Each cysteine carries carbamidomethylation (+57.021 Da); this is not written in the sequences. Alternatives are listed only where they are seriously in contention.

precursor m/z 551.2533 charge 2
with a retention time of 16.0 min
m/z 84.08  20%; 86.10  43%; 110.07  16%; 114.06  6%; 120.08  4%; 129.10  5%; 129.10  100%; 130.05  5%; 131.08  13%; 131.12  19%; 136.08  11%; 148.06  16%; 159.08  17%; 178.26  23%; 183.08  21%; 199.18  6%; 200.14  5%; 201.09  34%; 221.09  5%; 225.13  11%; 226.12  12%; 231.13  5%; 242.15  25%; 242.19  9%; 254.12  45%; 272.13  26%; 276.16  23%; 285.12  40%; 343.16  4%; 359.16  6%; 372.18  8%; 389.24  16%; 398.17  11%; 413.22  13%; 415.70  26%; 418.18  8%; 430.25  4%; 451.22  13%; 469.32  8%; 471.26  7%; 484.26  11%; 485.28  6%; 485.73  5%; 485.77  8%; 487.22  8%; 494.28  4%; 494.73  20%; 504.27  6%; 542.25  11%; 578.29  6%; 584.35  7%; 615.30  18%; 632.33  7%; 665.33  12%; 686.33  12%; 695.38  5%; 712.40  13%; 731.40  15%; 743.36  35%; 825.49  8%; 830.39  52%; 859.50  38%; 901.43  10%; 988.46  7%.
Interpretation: (+42.01)-ASASGAMAKHE (near certain)
PTMs: acetylation on the N-terminus; Formula: C44H72N14O17S; Share of listed intensity explained: 52%; Bonds covered: 10 of 10; Species: Homo sapiens
Identified fragments:
y1+ 148.06
y2+ 285.12
y3+ 413.22
y4+ 484.26
y5+ 615.30
y6+ 686.33
y7+ 743.36
y7++ 372.18
y8+ 830.39
y8++ 415.70
y9+ 901.43
y9++ 451.22
y10+ 988.46
y10++ 494.73
b1+ 114.06
b2+ 201.09
b3+ 272.13
b4+ 359.16
b6+ 487.22
y1-H2O+ 130.05
y10-H2O++ 485.73
b2-H2O+ 183.08
b3-H2O+ 254.12
b5-H2O+ 398.17
p-H2O++ 542.25
internal SA-CO 131.08
internal SA 159.08
internal AK 200.14
Imm-K-NH3 84.08
Imm-H 110.07

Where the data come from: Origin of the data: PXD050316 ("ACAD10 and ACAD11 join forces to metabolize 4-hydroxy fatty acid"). Taxonomy: Homo sapiens. The study examines how ACAD10 and ACAD11 metabolize 4-hydroxy fatty acids and how ACAD10 is internally cleaved during maturation. This dataset contains proteomic analysis of HA-tagged ACAD10 pulled down from HepG2 cells, used to map the internal cleavage site of ACAD10 by searching with trypsin or GluC (semi-specific) digestion settings. Digestion protease: Glu-C. How were the spectra acquired? On Orbitrap Fusion Lumos, using HCD.